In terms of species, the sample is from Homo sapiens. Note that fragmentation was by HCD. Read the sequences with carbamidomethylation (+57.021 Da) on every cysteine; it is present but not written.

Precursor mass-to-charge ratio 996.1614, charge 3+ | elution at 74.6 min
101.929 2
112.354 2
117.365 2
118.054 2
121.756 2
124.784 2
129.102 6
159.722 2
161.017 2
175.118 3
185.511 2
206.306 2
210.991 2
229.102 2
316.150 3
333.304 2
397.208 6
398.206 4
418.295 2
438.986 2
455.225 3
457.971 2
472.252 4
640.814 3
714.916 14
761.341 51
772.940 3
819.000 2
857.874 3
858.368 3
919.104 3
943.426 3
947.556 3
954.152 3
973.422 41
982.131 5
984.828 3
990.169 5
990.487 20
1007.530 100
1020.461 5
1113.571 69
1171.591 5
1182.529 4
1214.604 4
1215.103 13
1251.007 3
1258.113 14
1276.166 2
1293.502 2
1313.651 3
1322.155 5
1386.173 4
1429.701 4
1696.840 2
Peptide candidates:
1. KSQQSSDPDPNCVDRPVEGYLAVAVVR (0.90)
Modified residues: only the fixed ones
Theoretical neutral mass: 2985.4614 Da
Bonds covered: 11 of 26
Protein: Lactotransferrin (LTF, P02788)
Protein positions: 435-461
Taxon: Homo sapiens
What each peak is:
y1: 175.118
b4-NH3: 455.225
b4: 472.252
y13²⁺: 714.916
b7: 761.341
b15²⁺: 857.874
b15²⁺ isotope: 858.368
y9: 947.556
b9: 973.422
prec-NH3³⁺: 990.487
y18²⁺: 1007.530
b18²⁺: 1020.461
y20²⁺: 1113.571
y22²⁺: 1214.604
y23²⁺: 1258.113
y24²⁺: 1322.155
y25²⁺: 1386.173
y26²⁺: 1429.701